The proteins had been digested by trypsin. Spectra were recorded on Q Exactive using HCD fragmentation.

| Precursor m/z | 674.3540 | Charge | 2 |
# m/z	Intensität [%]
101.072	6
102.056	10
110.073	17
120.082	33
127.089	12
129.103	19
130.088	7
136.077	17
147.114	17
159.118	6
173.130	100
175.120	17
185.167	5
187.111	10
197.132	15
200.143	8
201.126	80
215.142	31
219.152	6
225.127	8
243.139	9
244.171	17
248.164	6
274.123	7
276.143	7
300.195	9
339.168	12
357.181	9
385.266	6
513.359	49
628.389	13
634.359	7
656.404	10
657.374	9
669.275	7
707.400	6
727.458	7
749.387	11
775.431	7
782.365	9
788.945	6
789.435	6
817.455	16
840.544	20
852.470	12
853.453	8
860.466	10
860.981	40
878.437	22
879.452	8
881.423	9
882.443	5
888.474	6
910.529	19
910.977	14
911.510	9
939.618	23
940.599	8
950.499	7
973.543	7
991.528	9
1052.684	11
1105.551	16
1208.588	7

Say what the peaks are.
  147.114 y1
  248.164 y2
  634.359 y5
  749.387 y6
  878.437 y7
  991.528 y8
  1105.551 y9
  243.139 b2
  357.181 b3
  129.103 y1-H2O
  130.088 y1-NH3
  225.127 b2-H2O
  339.168 b3-H2O
  102.056 a1
  215.142 a2

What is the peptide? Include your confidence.
EINIEDLC[Carbamidomethyl]LTK [high, 99%]

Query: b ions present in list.
b2 and b3.

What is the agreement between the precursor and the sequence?
Theoretical m/z 674.3449; mass error +13.6 ppm.